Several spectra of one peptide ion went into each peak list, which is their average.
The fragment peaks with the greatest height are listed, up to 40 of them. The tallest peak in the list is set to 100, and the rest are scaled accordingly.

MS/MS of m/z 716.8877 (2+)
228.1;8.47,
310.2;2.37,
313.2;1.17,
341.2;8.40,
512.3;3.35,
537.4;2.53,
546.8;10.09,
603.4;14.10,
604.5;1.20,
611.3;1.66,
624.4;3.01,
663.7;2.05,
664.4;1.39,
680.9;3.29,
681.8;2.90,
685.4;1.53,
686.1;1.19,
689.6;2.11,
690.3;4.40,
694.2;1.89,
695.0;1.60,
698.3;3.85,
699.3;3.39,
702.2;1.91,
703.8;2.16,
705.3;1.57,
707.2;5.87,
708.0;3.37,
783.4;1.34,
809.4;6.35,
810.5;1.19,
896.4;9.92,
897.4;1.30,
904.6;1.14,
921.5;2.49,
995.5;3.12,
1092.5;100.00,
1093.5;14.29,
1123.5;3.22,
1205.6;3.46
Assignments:
  228.1 b2
  310.2 y2
  313.2 a3
  341.2 b3
  512.3 y4
  537.4 b5
  546.8 y10^2+
  603.4 y11^2+
  611.3 y5
  624.4 b6
  809.4 y7
  810.5 y7 isotope
  896.4 y8
  897.4 y8 isotope
  921.5 b9
  995.5 y9
  1092.5 y10
  1093.5 y10 isotope
  1123.5 b11
  1205.6 y11
Suggested sequence: LNIPVSPTVSDYK, probability 0.99
Elemental formula: C65H105N15O21
Protein's organism: Schizosaccharomyces pombe
Order taken from the database: L1-N2, P7-T8, S10-D11, Y12-K13

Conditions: Sample source (organism): Schizosaccharomyces pombe. Fragmentation: CID. MS2 resolution: low (0.5 m/z tolerance).